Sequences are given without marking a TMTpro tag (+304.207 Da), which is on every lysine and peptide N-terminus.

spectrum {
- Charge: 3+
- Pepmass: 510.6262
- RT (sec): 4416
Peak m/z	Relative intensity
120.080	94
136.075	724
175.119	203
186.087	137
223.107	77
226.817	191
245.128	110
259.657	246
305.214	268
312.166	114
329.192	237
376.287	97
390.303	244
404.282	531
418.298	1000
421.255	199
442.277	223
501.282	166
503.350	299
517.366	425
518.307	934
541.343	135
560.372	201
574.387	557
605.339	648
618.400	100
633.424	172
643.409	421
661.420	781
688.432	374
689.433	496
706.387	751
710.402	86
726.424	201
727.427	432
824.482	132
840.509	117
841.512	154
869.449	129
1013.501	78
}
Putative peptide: LVGSYTSPFVR
Estimated probability: 99%
Modified residues: only the fixed ones
Cleavages seen: 9 of 10
Precursor neutral mass: 1528.857 Da
Order taken from the database: F9-V10
Ions assigned:
mz,ion
120.080,immonium F
136.075,immonium Y
175.119,y(1)
245.128,int. PF
259.657,y(4)++
305.214,intact tag
390.303,a(1)
418.298,b(1)
421.255,y(3)
501.282,y(4)-NH3
517.366,b(2)
518.307,y(4)
574.387,b(3)
605.339,y(5)
633.424,a(4)
643.409,b(4)-H2O
661.420,b(4)
706.387,y(6)
824.482,b(5)
869.449,y(7)
1013.501,y(9)
Probably co-isolated: VVGQLGQVLGPR (3+), giving y(3) 329.192, y(4) 442.277, b(2) 503.350, y(5) 541.343, b(3) 560.372, b(4) 688.432, y(7) 726.424

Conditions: Protein cleavage by trypsin. The data come from Orbitrap Fusion Lumos.